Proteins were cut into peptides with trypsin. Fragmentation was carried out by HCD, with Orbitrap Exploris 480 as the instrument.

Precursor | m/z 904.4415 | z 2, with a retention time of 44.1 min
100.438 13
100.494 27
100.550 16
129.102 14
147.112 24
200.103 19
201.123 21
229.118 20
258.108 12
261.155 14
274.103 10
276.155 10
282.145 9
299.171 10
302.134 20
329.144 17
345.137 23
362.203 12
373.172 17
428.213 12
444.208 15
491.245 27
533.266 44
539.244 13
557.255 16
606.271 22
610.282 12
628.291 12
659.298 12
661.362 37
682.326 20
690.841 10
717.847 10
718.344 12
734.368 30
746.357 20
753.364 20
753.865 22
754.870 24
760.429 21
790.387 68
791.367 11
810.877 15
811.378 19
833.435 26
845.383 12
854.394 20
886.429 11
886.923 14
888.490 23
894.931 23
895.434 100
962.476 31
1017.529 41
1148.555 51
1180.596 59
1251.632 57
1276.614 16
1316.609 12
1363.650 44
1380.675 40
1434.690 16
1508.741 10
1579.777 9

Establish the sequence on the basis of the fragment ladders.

The precursor has m/z 904.4415 and charge 2+, which gives a neutral mass of 1806.868 Da.

In the y series, reading runs from the C-terminus and begins at water plus a proton (19.018):
y1 147.112: +128.094 = K
y? 261.155: +114.043 = tentatively N, or G + G
y? 362.203: +101.048 = T
y? 533.266: +171.063 = a gap (could be G + N, in either order)
y? 661.362: +128.096 = K
y? 760.429: +99.067 = V
y? 888.490: +128.061 = Q
y? 1017.529: +129.039 = E
y? 1180.596: +163.067 = Y
y? 1251.632: +71.036 = A
y? 1380.675: +129.043 = E
y? 1508.741: +128.066 = Q
y? 1579.777: +71.036 = A
From the final y ion to the whole peptide (MH+): 228.10 = a gap (could be D + L/I, or E + V, or M + P, or N + N, in either order)

b fragments, read from the N-terminus, starting with one proton (1.007):
b2 229.118: +228.111 = a gap (could be D + L/I, or E + V, or M + P, in either order)
b4 428.213: +199.095 = a gap (could be A + Q, in either order)
b5 557.255: +129.042 = E
b6 628.291: +71.036 = A

The steps fix [gap 228.111]AQEAYEQVK[gap 171.063]T[gap 114.043]K, where a mass stands for residues that they leave open.

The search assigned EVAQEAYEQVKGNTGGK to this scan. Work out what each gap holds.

228.111 = EV (calculated 228.111)
171.063 = GN (calculated 171.064)
114.043 = GG (calculated 114.043)
Whole peptide: calculated 1806.875 Da, measured 1806.868.

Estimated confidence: 99%
Annotation: 129.102 y1-H2O | 147.112 y1 | 200.103 internal AQ | 201.123 a2 | 229.118 b2 | 258.108 internal QE | 261.155 y3 | 282.145 b3-H2O | 299.171 internal VAQ | 329.144 internal AQE | 362.203 y4 | 428.213 b4 | 533.266 y6 | 539.244 b5-H2O | 557.255 b5 | 610.282 b6-H2O | 628.291 b6 | 661.362 y7 | 682.326 y13-NH3(2+) | 690.841 y13(2+) | 746.357 y14-NH3(2+) | 754.870 y14(2+) | 760.429 y8 | 790.387 y15(2+) | 888.490 y9 | 895.434 precursor-H2O(2+) | 1017.529 y10 | 1180.596 y11 | 1251.632 y12 | 1363.650 y13-NH3 | 1380.675 y13 | 1508.741 y14 | 1579.777 y15
Likely also present: VSDAASQWEVKDGSAEK, charge 2, m/z 903.93; its peaks: 276.155 y2 | 302.134 b3 | 373.172 b4 | 444.208 b5 | 491.245 y5 | 606.271 y6 | 659.298 b7 | 734.368 y7 | 833.435 y8 | 845.383 b8 | 962.476 y9 | 1148.555 y10 | 1276.614 y11 | 1316.609 b12 | 1434.690 y13